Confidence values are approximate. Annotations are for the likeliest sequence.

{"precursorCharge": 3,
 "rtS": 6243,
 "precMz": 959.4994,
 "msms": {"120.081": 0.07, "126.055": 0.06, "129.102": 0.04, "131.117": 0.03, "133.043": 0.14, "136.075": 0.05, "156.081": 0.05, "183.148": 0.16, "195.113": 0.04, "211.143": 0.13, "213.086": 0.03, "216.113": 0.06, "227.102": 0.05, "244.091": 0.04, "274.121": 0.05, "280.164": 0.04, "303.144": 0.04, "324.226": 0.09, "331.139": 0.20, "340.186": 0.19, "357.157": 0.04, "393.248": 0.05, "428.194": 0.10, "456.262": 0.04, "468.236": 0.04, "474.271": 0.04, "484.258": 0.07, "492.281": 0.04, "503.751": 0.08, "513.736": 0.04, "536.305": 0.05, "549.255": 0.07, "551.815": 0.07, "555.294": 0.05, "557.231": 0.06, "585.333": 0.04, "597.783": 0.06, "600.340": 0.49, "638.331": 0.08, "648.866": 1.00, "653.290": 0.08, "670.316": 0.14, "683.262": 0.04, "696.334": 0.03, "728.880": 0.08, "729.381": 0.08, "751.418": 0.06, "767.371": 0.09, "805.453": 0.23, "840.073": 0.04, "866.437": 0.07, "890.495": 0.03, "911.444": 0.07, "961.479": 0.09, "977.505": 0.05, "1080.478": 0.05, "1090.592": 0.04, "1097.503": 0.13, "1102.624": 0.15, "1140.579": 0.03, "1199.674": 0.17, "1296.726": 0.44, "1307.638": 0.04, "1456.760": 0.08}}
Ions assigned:
  120.081 immonium F
  133.043 immonium C(cam)
  183.148 LP-CO internal
  195.113 PP internal
  211.143 LP internal
  216.113 a1
  227.102 PE internal
  274.121 IC[+57.0215] internal
  303.144 a2
  324.226 PII internal
  331.139 b2
  340.186 PEL internal
  357.157 PVC[+57.0215] internal
  428.194 b3
  484.258 PIIC[+57.0215] internal
  492.281 PPPSI internal
  536.305 PELPV internal
  551.815 y10(2+)
  557.231 b4
  600.340 y11(2+)
  638.331 PVC[+57.0215]API internal
  648.866 y12(2+)
  670.316 b5
  696.334 PELPVC[+57.0215] internal
  728.880 y13(2+)
  729.381 y13(2+)+i
  767.371 b6
  805.453 y7
  866.437 b7
  890.495 y16(2+)
  1097.503 b9
  1102.624 y10
  1199.674 y11
  1296.726 y12
  1307.638 b11
  1456.760 y13
Candidate: [+57.0215]-WSPELPVC[+57.0215]APIIC[+57.0215]PPPSIPTFATLR
Confidence in the match: 70%

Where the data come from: Organism: Homo sapiens. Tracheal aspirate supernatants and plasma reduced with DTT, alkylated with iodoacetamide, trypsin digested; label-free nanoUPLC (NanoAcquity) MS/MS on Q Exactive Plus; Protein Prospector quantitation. Conditions of this sample: material: blood plasma; clinical group: intubated premature infant with lung injury. Protease: trypsin. Peptides were fragmented with HCD.